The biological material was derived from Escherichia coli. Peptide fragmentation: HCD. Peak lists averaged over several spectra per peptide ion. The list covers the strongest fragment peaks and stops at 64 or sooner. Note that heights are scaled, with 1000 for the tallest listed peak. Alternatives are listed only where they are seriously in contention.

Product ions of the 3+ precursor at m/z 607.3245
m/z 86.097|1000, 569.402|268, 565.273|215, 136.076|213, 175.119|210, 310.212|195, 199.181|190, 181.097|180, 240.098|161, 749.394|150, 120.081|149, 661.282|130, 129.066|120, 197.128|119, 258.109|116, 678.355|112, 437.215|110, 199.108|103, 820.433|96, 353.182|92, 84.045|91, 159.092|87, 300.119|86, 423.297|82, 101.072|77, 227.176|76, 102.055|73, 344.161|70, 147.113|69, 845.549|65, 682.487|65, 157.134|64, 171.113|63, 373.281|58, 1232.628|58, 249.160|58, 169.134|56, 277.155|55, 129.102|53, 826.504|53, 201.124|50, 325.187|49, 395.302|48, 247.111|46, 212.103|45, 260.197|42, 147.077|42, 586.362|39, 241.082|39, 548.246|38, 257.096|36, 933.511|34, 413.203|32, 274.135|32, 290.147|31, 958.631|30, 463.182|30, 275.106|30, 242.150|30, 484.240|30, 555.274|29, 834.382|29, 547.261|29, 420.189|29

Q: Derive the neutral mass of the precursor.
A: Evaluating 3 × (m/z − 1.00728) gives 1818.952 Da.

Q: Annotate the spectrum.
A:
175.119: y1 +R
290.147: y2 +D
437.215: y3 +F
565.273: y4 +Q
678.355: y5 +I
749.394: y6 +A
820.433: y7 +A
933.511: y8 +L
1232.628: y11 +PSD
227.176: b2 +IL
420.189: y3-NH3
547.261: y4-H2O
548.246: y4-NH3
274.135: y4-H2O^2+
199.181: a2
171.113: PT-CO internal
181.097: PT-H2O internal
199.108: PT internal
242.150: IQ internal
300.119: PSD internal
413.203: PSDL internal
463.182: YPSD internal
484.240: PSDLA internal
555.274: PSDLAA internal
661.282: PTYPSD internal
84.045: imm Q-NH3
86.097: imm L/I
101.072: imm Q
120.081: imm F
136.076: imm Y

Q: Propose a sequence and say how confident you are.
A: ILPTYPSDLAAIQFDR (0.99)

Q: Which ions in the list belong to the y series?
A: y1, y2, y3, y4, y5, y6, y7, y8 and y11.

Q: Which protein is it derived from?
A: Anaerobic C4-dicarboxylate transporter DcuB (dcuB, P0ABN9), residues 391 to 406.

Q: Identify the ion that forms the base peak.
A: The signal at m/z 86.097 corresponds to imm L/I, namely the immonium ion of leucine or isoleucine.